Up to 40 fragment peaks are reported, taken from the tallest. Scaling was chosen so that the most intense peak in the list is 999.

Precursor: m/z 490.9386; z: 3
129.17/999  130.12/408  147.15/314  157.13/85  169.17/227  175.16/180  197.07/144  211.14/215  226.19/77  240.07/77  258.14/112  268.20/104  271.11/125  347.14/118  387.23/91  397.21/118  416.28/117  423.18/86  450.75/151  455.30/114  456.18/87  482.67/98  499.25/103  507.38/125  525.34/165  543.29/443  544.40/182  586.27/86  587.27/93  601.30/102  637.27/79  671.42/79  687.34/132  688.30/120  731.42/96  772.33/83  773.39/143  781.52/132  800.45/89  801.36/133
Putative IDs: {"RNPSMTLKPVAEK": "99%"}
Calculated monoisotopic mass: 1469.8024 Da
Precursor error: -5.7 ppm
Explained intensity: 48%
Bond coverage: 8 of 12
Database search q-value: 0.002
Species: Prymnesium parvum
Order not shown by the fragments: R1-N2, P3-S4, P9-V10, A11-E12
Peak labels:
mz,ion
129.17,a1 or y1-H2O
147.15,y1
258.14,y2-H2O
271.11,b2
347.14,y3
455.30,b4
525.34,y5-H2O
543.29,y5
544.40,y5+i
586.27,b5
601.30,y11^2
671.42,y6
687.34,b6
800.45,b7

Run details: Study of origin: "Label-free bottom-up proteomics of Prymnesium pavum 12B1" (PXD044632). Species: Prymnesium parvum. The sample: strain: 12B1; material: lyophilized cell pellet; extract: tryptic peptides (urea/SDS lysate). Digestion of the proteins employed trypsin. Acquired on Orbitrap Fusion with HCD. Expect fragment mass errors of up to 0.5 m/z.